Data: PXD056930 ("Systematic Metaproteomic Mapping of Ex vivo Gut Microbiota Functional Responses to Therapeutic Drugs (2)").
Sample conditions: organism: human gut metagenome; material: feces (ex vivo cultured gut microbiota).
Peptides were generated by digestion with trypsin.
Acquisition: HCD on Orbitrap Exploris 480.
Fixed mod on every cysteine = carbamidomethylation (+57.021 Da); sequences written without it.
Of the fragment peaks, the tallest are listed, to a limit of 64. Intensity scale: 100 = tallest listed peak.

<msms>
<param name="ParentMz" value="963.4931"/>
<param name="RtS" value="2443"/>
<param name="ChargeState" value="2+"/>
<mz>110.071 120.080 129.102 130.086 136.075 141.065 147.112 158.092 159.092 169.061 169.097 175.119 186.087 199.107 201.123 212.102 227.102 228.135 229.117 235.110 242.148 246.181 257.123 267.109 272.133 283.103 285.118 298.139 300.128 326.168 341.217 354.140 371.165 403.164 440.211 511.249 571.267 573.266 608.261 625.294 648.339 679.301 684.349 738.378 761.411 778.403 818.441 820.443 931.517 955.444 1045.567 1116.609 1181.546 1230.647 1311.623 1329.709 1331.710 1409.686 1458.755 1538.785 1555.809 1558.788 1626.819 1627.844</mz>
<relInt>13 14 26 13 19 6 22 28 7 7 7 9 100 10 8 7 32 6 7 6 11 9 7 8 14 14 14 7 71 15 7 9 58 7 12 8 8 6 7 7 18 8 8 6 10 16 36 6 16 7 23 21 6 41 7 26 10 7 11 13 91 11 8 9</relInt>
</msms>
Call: NANAPEVNANLGLCELVK
ID confidence: near certain
Modifications: only the fixed ones
Elemental formula: C81H136N24O28S
Calculated mass: 1924.9677 Da
Intensity explained: 79%
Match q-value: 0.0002
Observed mass: 1924.972 Da
Order not fixed by the main ion series: N1-A2, C14-L16
Assignments:
y1-H2O: 129.102
y1-NH3: 130.086
y1: 147.112
a2: 158.092
b2-NH3: 169.061
internal-AP: 169.097
b2: 186.087
internal-PE-CO: 199.107
internal-EV-CO: 201.123
internal-PE: 227.102
internal-NL: 228.135
internal-EV: 229.117
y2: 246.181
internal-ANA: 257.123
a3: 272.133
b3-NH3: 283.103
internal-APE: 298.139
b3: 300.128
internal-PEV: 326.168
b4-NH3: 354.140
b4: 371.165
internal-LCE: 403.164
internal-PEVN: 440.211
internal-PEVNA: 511.249
internal-PEVNAN: 625.294
y5: 648.339
b7-NH3: 679.301
y6: 761.411
y14++: 778.403
y7: 818.441
y8: 931.517
y9: 1045.567
y10: 1116.609
y11: 1230.647
y12: 1329.709
y13: 1458.755
y14-NH3: 1538.785
y14: 1555.809